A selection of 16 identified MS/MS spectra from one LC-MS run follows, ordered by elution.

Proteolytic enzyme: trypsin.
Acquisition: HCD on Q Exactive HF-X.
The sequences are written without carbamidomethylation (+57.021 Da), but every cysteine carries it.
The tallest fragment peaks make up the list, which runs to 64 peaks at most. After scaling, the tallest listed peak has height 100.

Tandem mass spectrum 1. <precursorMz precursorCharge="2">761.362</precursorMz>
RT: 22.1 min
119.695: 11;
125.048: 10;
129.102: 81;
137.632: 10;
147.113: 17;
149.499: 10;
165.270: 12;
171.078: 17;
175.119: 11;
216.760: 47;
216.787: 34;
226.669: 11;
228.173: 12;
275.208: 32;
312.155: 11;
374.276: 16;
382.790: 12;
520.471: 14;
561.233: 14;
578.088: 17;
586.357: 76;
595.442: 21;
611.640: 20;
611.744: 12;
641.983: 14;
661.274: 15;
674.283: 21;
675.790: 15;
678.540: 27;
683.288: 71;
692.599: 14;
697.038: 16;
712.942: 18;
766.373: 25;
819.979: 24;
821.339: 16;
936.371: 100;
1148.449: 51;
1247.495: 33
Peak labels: b8 936.371; y1-H2O 129.102; y5 586.357; b10 1148.449; y2 275.208; y1 147.113; y3 374.276; b7 821.339; internal-PDV 312.155
Putative peptide: EAGYREDDPDVKK, probability 0.90
Neutral mass: 1520.709 Da

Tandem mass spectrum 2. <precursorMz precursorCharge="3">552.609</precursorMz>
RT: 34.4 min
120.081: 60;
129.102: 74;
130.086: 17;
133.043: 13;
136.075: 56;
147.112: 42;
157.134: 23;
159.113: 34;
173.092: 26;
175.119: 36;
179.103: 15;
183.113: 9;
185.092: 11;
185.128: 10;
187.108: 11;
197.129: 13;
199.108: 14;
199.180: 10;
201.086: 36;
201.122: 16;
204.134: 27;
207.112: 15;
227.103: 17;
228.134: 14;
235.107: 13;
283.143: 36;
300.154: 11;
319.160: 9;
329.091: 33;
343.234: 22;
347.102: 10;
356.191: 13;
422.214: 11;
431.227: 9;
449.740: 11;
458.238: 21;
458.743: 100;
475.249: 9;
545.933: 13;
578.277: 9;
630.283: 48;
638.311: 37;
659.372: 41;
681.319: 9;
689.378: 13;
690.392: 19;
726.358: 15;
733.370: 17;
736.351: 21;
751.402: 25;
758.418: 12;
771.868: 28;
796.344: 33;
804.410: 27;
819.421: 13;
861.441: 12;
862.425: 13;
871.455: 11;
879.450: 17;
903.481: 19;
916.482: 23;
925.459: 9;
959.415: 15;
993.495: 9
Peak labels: y1-H2O 129.102; imm F 120.081; y1 147.112; y15^2 771.868; y2 204.134; a2 157.134; y14^2 736.351; y1-NH3 130.086; y2-NH3 187.108; b2 185.128; y9 925.459; y3 319.160; y6 578.277
Putative peptide: IASGQHHSIFSTADGK, probability 0.90
Neutral mass: 1654.805 Da

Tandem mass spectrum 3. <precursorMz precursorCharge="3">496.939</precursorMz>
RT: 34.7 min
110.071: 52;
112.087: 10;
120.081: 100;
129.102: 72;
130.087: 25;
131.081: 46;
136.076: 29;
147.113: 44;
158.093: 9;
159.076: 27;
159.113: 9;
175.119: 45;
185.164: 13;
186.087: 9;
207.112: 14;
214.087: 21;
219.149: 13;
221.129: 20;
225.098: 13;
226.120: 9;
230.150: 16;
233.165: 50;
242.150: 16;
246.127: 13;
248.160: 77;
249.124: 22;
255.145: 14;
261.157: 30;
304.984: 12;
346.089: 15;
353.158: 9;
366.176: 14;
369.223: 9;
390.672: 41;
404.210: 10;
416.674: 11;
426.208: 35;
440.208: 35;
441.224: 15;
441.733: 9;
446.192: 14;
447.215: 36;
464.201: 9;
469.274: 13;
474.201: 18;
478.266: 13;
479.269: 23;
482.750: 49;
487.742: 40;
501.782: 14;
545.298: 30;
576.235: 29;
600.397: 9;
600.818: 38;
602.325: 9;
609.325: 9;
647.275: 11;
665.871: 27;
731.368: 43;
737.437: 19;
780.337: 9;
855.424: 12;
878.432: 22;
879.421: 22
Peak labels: imm H 110.071; a2 131.081; y1 175.119; y10-NH3^2 600.818; y9^2 545.298; y11^2 665.871; b2 159.076; y6 737.437; y8^2 501.782; imm R-NH3 112.087; y10^2 609.325; y6^2 369.223; y1-NH3 158.093; internal-QSH 353.158
Putative peptide: SALQSHQHALQIR, probability 0.99
Neutral mass: 1487.795 Da

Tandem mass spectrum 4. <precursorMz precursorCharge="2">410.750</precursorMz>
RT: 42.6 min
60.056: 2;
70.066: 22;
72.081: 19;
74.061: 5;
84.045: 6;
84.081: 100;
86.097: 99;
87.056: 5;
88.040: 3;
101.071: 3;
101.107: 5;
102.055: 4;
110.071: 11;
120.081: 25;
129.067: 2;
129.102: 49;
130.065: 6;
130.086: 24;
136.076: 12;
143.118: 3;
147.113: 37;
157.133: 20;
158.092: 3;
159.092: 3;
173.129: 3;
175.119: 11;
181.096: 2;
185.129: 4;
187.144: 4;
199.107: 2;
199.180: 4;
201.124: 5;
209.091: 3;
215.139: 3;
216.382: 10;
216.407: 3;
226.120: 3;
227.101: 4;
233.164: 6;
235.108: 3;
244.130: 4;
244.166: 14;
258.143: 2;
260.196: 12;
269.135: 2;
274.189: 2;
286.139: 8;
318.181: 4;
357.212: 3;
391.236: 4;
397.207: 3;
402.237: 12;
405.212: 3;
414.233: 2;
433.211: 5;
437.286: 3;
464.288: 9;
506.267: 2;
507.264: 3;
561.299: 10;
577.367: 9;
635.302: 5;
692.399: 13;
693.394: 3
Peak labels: imm K-NH3 84.081; imm L/I 86.097; y1-H2O 129.102; y1 147.113; imm F 120.081; y1-NH3 130.086; y6 692.399; prec-NH3^2 402.237; y2 260.196; b5 561.299; y5 577.367; y4 464.288; internal-DIG 286.139; a1 101.107; b2 244.130; internal-IGF 318.181; b2-NH3 227.101; b4-NH3 397.207; b3 357.212; b2-H2O 226.120; imm D 88.040; b4-NH3^2 199.107; b4 414.233
Putative peptide: KDIGFLK, probability 0.99
Neutral mass: 819.485 Da

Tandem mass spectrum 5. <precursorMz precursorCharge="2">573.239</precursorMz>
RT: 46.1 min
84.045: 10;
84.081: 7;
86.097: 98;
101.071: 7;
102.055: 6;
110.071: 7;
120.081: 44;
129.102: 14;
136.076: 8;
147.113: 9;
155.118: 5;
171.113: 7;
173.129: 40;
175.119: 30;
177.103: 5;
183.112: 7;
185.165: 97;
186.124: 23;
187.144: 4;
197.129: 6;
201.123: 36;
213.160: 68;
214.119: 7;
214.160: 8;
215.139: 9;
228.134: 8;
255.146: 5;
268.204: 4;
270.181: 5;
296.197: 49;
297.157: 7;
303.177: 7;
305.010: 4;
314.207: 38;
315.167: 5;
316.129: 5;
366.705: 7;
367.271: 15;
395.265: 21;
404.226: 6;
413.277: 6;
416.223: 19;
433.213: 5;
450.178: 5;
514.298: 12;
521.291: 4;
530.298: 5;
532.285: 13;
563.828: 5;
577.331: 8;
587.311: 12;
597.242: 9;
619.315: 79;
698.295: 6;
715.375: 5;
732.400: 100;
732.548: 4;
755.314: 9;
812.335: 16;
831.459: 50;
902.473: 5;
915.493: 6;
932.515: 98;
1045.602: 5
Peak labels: imm F 120.081; y1 175.119; y7 812.335; imm E-H2O 84.045; y6 755.314; y4 597.242; a1 102.055; y5 698.295; y3 450.178; b3-H2O 316.129
Putative peptide: EGFGGTFCDR, probability 0.90
Neutral mass: 1144.463 Da

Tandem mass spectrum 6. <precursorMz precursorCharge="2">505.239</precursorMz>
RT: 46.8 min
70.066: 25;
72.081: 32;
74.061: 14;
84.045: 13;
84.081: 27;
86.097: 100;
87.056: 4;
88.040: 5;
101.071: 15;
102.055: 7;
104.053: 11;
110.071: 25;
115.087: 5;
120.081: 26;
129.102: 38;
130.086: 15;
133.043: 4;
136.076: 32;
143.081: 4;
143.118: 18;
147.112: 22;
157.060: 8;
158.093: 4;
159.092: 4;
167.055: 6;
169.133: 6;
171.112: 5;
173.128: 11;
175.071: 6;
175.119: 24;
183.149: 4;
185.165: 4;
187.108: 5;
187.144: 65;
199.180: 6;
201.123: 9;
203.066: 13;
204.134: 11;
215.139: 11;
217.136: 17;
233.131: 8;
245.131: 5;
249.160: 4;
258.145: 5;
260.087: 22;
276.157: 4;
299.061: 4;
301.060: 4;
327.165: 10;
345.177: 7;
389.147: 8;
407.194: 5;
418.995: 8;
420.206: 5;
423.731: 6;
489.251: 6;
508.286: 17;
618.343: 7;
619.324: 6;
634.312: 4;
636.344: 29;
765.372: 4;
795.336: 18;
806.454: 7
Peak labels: imm L/I 86.097; a2 187.144; y1-H2O 129.102; imm K-NH3 84.081; y1 147.112; y6 795.336; y1-NH3 130.086; a1 74.061; imm E-H2O 84.045; imm M 104.053; b2 215.139; internal-LDC 389.147; imm E 102.055; y3 407.194; imm D 88.040; y2-H2O 258.145; y2 276.157; imm C(cam) 133.043
Putative peptide: TLDCLMEK, probability 0.95
Neutral mass: 1008.463 Da

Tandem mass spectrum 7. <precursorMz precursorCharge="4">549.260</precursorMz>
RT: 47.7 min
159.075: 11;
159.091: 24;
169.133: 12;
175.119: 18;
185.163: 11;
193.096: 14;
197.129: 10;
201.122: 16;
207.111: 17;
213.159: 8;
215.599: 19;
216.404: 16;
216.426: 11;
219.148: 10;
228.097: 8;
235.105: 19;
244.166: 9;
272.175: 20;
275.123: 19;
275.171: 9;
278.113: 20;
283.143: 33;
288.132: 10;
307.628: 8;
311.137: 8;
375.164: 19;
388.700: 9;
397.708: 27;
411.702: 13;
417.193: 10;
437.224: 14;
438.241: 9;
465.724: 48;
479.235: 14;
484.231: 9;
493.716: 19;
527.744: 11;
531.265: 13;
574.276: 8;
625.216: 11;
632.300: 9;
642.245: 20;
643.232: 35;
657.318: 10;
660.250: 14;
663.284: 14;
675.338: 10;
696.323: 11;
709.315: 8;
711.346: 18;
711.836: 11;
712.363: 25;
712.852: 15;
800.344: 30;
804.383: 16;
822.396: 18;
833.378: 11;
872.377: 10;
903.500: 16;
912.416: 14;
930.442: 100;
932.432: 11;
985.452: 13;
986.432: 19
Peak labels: y8 930.442; y8^2 465.724; b6-NH3 643.232; b6-H2O 642.245; y13^2 711.346; b6 660.250; y8-H2O 912.416; y6 696.323; y7 833.378; y7^2 417.193; y4 438.241; y11^2 632.300
Putative peptide: QNSDNTLSASFVPHEEGPHK, probability 0.90
Neutral mass: 2193.011 Da

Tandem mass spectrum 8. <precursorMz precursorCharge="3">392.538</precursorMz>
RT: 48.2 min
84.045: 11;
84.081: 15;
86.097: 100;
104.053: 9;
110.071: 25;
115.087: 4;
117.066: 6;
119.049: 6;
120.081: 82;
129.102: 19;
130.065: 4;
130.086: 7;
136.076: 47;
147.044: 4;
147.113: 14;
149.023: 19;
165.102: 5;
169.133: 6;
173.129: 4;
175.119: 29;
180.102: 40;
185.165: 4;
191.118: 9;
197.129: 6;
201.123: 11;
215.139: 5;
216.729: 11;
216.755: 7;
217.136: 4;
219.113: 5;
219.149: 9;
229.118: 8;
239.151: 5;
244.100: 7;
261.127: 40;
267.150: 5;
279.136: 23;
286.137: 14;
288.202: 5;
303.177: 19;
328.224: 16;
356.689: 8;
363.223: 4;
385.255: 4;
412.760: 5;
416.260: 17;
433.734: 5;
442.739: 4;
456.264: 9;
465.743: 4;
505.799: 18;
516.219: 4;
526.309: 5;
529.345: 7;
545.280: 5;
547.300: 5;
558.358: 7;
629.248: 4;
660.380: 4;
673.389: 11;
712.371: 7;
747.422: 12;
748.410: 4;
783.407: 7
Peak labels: imm L/I 86.097; imm F 120.081; y1 175.119; imm H 110.071; y2 303.177; y3 416.260; y6 747.422; imm Q-NH3 84.045; imm M 104.053; y4 529.345; a2 117.066; y7-H2O^2 433.734; y7^2 442.739; y5 660.380; b5 516.219; b6-H2O 629.248
Putative peptide: SGFHSMLIQR, probability 0.99
Neutral mass: 1174.592 Da

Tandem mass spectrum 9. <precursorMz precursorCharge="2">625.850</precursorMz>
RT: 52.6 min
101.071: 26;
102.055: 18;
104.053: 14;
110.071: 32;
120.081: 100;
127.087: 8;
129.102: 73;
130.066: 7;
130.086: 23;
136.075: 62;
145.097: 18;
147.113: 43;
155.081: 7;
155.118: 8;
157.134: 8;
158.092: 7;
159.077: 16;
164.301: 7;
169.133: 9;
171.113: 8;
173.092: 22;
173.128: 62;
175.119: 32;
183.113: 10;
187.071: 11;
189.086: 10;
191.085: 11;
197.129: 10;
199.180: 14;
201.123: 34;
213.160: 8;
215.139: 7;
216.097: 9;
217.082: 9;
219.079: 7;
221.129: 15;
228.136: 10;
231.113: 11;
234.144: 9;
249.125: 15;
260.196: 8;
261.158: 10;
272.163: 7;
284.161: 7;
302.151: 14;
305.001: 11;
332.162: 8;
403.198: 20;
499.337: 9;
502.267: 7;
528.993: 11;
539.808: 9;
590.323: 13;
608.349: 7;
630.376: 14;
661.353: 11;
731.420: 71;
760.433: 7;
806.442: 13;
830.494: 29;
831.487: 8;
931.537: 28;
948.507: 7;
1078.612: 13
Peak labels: imm F 120.081; y1-H2O 129.102; y6 731.420; y1 147.113; y7 830.494; y8 931.537; y1-NH3 130.086; b2 173.092; b4-H2O 403.198; a2 145.097; imm M 104.053; y5 630.376; b3-H2O 302.151; y10^2 590.323; y9 1078.612; y4 499.337; y9^2 539.808; internal-VTM 332.162; b5-H2O 502.267; b2-H2O 155.081
Putative peptide: ATFTVTMVRPK, probability 0.99
Neutral mass: 1249.685 Da

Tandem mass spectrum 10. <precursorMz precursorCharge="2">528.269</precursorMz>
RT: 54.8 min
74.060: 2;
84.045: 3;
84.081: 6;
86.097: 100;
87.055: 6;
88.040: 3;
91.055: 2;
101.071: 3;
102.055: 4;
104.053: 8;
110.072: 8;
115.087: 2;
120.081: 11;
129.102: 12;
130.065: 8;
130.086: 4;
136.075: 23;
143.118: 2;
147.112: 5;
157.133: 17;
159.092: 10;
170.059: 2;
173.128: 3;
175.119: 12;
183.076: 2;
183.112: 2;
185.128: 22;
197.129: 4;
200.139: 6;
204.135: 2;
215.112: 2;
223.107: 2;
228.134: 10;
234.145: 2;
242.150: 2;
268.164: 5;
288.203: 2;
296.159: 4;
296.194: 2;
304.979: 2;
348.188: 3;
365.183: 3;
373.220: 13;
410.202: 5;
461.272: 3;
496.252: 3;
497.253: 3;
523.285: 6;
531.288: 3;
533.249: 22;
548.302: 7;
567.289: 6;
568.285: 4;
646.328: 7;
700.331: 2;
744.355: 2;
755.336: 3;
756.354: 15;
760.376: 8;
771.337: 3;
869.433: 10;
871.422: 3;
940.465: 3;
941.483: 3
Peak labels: imm L/I 86.097; y4 533.249; y3 373.220; y1 175.119; y6 760.376; y5 646.328; b5 523.285; imm N 87.055; a3 268.164; b4 410.202; b3 296.159; a1 84.045; imm Q 101.071; imm T 74.060; b2 183.076
Putative peptide: [Gln->pyro-Glu]-QAINICPTR, probability 0.99
Neutral mass: 1054.523 Da

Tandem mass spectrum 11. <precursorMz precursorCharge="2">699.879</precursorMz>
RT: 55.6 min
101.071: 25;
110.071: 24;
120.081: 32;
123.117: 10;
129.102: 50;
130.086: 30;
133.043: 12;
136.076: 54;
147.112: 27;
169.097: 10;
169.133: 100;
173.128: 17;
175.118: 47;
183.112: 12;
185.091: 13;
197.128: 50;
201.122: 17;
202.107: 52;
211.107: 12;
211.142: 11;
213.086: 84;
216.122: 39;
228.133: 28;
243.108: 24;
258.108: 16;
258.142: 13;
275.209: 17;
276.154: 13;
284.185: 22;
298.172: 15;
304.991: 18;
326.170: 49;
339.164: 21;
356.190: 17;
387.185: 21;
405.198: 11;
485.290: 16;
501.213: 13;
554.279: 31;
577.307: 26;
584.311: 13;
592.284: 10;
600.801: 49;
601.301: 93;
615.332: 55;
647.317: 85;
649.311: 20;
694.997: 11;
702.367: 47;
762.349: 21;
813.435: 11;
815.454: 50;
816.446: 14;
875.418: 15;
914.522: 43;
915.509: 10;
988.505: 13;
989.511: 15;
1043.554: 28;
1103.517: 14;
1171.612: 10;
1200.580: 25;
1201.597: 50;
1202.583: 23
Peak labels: y5 615.332; y1-H2O 129.102; y7 815.454; y6 702.367; y8 914.522; y1-NH3 130.086; y9 1043.554; b2 228.133; y1 147.112; y10-H2O^2 577.307; imm Q 101.071; b3-NH3 339.164; y3-H2O 387.185; b3 356.190; b5 584.311; y2-H2O 258.142; y2 276.154; b2-NH3 211.107; y3 405.198; y10 1171.612
Putative peptide: LNQEVLSPLEEK, probability 0.99
Neutral mass: 1397.743 Da

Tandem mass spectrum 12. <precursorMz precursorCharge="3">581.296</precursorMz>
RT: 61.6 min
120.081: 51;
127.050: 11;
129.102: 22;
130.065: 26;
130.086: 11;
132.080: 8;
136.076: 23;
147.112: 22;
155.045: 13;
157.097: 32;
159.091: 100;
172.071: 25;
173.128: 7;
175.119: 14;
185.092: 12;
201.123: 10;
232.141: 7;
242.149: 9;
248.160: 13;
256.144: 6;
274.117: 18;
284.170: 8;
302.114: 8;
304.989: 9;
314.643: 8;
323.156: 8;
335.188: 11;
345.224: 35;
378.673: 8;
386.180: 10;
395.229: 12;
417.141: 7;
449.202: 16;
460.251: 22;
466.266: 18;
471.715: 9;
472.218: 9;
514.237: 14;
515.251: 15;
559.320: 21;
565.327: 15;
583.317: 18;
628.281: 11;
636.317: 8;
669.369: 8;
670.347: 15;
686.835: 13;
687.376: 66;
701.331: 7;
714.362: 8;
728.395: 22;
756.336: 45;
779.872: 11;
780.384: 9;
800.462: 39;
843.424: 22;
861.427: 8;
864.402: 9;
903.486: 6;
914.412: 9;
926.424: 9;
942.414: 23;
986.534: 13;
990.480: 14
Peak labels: imm W 159.091; y6 687.376; b6 756.336; y7 800.462; y3 345.224; b7 942.414; y4 460.251; y5 559.320; y6-NH3 670.347; b4 514.237; y1 175.119; y8 986.534; b5 628.281; y6-H2O^2 335.188; b3 386.180; internal-IQ 242.149; b7^2+i 472.218; b7^2 471.715; b6^2 378.673; b5^2 314.643; y6-H2O 669.369; y2 232.141
Putative peptide: RNDQNQWIQVDLGR, probability 0.99
Neutral mass: 1740.866 Da

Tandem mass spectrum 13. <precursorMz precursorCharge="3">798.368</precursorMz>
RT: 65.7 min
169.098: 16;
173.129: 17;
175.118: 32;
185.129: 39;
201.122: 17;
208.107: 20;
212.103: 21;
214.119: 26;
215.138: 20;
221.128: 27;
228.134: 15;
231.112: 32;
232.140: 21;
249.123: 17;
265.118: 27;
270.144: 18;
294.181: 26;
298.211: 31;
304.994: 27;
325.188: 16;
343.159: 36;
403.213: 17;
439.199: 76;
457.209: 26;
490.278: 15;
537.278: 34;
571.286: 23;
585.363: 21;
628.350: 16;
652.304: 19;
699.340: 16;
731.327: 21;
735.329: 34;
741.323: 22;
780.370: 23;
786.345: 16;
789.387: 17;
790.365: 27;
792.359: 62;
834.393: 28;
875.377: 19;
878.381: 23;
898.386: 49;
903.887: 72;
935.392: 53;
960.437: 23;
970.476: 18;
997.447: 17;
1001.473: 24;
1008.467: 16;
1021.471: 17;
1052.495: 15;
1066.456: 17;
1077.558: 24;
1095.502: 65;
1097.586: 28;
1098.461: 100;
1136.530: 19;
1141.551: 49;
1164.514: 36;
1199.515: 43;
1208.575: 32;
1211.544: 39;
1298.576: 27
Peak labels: y9 1098.461; y17^2 903.887; prec-H2O^3 792.359; y8 935.392; b17-NH3^2 898.386; y10 1211.544; b12-H2O 1164.514; y2 294.181; b4-NH3 457.209; b11-H2O 1001.473; y7 878.381; y18^2 960.437; y6 741.323; y12^2 731.327; b2-H2O 208.107; y16^2 875.377; internal-IGG 228.134
Putative peptide: QPFTIGGSGSSYIYGHCDATFK, probability 0.90
Neutral mass: 2392.082 Da

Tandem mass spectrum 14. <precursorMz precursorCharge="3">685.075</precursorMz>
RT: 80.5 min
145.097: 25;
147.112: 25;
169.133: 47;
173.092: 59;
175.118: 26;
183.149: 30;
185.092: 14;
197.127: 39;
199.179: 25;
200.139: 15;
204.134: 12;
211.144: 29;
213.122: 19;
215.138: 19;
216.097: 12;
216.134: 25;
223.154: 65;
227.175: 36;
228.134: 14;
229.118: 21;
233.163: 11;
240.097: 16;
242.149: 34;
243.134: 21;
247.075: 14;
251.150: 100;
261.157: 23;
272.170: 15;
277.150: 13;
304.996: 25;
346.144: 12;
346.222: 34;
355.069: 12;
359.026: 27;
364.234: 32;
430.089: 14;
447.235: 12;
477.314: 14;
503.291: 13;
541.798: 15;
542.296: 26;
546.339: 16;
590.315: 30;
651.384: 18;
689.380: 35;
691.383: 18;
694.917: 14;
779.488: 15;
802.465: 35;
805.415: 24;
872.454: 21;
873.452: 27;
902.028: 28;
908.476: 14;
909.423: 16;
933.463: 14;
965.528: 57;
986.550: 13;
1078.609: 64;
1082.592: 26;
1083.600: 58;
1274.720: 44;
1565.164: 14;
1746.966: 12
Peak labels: b2 251.150; a2 223.154; y9 1078.609; y3-H2O^2 173.092; y8 965.528; internal-PV-CO 169.133; y11 1274.720; internal-PV 197.127; internal-LL 227.175; y6 689.380; y7 802.465; b3-H2O 346.222; b3 364.234; y5 590.315; y16^2 902.028; internal-LL-CO 199.179; internal-SK 216.134; y1 147.112; b6 651.384; b5-H2O 546.339; internal-NL-CO 200.139; b7 779.488; b4 477.314; internal-NL 228.134
Putative peptide: HLLLSSKPVIYLVNLSEK, probability 0.99
Neutral mass: 2052.203 Da

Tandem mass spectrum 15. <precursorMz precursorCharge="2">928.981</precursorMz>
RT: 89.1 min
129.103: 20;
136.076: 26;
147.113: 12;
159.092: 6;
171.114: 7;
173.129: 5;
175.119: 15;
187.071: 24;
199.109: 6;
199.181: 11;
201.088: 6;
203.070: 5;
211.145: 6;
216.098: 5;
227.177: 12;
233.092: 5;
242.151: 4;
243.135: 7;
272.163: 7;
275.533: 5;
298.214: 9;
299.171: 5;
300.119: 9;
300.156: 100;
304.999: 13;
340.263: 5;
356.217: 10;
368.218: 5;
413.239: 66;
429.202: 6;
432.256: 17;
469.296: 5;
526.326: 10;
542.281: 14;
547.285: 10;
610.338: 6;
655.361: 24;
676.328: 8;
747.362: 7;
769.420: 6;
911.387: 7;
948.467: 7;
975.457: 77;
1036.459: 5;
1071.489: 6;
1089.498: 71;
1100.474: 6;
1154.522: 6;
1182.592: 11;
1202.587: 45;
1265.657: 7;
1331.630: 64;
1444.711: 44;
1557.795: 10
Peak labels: b3 300.156; y9 975.457; y10 1089.498; b4 413.239; y12 1331.630; y11 1202.587; y13 1444.711; b6 655.361; b2 187.071; y4 432.256; y1 175.119; internal-LL 227.177; internal-LL-CO 199.181; y14 1557.795; y5 547.285; internal-LIE 356.217; b5 526.326; internal-ALL 298.214; y6 676.328; y7 747.362; a3 272.163; internal-LG 171.114; internal-IE 243.135; y10-H2O 1071.489; internal-AE 201.088; internal-LLI 340.263
Putative peptide: DALLIEINPMAEDSLGR, probability 0.90
Neutral mass: 1855.947 Da

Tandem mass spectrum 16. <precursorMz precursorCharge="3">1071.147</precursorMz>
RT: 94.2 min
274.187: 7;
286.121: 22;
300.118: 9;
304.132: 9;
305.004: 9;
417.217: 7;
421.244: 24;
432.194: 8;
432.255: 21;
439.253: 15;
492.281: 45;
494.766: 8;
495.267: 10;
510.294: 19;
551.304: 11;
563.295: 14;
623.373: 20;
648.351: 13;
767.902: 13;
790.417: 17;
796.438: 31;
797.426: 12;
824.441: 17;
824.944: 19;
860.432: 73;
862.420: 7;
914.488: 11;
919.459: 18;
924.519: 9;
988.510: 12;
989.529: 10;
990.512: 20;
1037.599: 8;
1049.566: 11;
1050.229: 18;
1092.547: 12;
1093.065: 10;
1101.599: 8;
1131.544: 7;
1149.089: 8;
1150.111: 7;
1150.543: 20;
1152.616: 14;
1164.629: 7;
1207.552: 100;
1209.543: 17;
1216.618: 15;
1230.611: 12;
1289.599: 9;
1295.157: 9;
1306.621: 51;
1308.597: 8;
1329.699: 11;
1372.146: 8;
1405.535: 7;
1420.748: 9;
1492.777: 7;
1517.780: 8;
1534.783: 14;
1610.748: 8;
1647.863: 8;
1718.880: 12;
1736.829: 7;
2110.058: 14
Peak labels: y11 1207.552; y12 1306.621; b3-H2O 286.121; y4 432.255; y10 1150.543; y9 990.512; y8 919.459; y7 790.417; y5 563.295; y12-NH3 1289.599; b3 304.132; y16 1736.829; y2 274.187; b4 417.217
Putative peptide: ATMIGADDEGADQEATESLVGCAENLMSAVR, probability 0.90
Neutral mass: 3210.419 Da